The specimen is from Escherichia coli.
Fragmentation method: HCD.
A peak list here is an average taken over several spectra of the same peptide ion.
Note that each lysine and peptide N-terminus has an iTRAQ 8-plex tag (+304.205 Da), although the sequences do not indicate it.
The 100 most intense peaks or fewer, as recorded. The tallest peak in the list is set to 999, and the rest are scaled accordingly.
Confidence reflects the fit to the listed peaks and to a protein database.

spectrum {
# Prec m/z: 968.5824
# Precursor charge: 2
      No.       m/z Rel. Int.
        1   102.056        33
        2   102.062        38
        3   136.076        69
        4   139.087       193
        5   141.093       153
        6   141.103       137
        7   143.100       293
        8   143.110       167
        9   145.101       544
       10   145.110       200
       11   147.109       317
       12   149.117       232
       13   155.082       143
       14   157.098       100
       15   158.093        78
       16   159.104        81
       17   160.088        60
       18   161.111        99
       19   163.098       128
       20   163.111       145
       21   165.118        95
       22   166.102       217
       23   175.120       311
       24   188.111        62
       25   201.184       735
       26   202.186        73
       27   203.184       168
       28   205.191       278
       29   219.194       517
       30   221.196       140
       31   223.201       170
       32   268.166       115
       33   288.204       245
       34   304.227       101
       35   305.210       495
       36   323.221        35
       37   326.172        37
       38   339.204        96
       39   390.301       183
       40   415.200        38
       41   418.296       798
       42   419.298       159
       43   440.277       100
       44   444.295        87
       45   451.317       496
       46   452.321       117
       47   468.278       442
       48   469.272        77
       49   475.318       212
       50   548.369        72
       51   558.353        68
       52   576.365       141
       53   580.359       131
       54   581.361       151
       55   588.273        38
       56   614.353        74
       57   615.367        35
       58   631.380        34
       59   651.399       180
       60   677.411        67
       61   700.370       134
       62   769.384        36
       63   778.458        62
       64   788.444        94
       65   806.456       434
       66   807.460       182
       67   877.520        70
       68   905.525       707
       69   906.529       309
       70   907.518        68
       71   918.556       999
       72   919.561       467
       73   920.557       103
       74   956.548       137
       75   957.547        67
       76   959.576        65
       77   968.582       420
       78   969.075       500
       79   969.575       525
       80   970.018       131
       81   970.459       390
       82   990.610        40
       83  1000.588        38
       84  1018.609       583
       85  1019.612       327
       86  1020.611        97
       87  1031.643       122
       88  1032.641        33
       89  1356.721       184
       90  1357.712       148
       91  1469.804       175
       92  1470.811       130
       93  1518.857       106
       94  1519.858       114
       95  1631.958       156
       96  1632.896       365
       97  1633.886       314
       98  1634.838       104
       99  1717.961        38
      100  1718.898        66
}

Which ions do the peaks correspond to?
| m/z | ion |
|---|---|
| 451.317 | y1 |
| 580.359 | y2 |
| 651.399 | y3 |
| 918.556 | y6 |
| 1031.643 | y7 |
| 1518.857 | y12 |
| 418.296 | b1 |
| 475.318 | b2 |
| 576.365 | b3 |
| 677.411 | b4 |
| 806.456 | b5 |
| 905.525 | b6 |
| 1018.609 | b7 |
| 558.353 | b3-H2O |
| 788.444 | b5-H2O |
| 1000.588 | b7-H2O |
| 390.301 | a1 |
| 548.369 | a3 |
| 778.458 | a5 |
| 877.520 | a6 |
| 990.610 | a7 |
| 959.576 | precursor-H2O++ |
| 968.582 | precursor++ |
| 268.166 | int IPG |
| 339.204 | int PGLA |
| 102.056 | Imm-E |
| 305.210 | cleaved tag |
| 419.298 | b1 M+1 |
| 452.321 | y1 M+1 |
| 807.460 | b5 M+1 |
| 906.529 | b6 M+1 |
| 907.518 | b6 M+2 |
| 919.561 | y6 M+1 |
| 920.557 | y6 M+2 |
| 969.075 | precursor++ M+1 |
| 969.575 | precursor++ M+2 |
| 1019.612 | b7 M+1 |
| 1020.611 | b7 M+2 |
| 1032.641 | y7 M+1 |
| 1519.858 | y12 M+1 |

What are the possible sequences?
* IGTTEVIPGLAEK - almost certain